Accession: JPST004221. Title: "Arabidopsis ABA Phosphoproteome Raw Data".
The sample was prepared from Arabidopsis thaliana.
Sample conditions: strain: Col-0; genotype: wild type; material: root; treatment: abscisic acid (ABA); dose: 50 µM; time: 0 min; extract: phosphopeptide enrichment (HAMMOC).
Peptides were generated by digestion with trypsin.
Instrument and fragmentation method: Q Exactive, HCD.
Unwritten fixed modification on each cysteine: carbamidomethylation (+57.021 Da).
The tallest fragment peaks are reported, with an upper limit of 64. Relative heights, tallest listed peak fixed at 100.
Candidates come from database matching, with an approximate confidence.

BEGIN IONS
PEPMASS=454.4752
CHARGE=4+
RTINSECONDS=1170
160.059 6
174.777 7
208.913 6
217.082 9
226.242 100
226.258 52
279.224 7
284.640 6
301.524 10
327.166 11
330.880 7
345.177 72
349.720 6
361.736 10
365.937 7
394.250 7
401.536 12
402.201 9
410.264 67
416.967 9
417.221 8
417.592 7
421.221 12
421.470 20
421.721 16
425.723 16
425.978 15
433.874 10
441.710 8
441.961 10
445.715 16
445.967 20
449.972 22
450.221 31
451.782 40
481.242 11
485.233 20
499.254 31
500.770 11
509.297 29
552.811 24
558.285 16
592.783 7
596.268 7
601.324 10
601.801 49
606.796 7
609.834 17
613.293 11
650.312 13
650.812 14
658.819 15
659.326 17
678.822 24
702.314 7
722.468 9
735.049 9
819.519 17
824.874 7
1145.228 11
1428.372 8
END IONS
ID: KSEPGNSDT[Phospho]PPKRPKP [90%]
Molecular formula: C74H124N23O28P | Monoisotopic mass: 1813.8724 Da | Error: -0.4 ppm | Cleavages seen: 7 of 15 | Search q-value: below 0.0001 | Species: Arabidopsis thaliana | Precursor neutral mass: 1813.872 Da
Peak identities: y6 = 722.468; y6²⁺ = 361.736; y7 = 819.519; y7²⁺ = 410.264; y8²⁺ = 500.770; y9²⁺ = 558.285; y10²⁺ = 601.801; y10³⁺ = 401.536; y11²⁺ = 658.819; b3 = 345.177; b5 = 499.254; b6 = 613.293; y8-H3PO4²⁺ = 451.782; y9-H3PO4²⁺ = 509.297; y10-H3PO4²⁺ = 552.811; y11-H3PO4²⁺ = 609.834; y11-NH3²⁺ = 650.312; y12-NH3²⁺ = 678.822; b3-H2O = 327.166; b5-H2O = 481.242; b6-NH3 = 596.268; p-H2O⁴⁺ = 449.972; p-NH3⁴⁺ = 450.221; internal SE = 217.082; y11-NH3²⁺ isotope = 650.812; y11²⁺ isotope = 659.326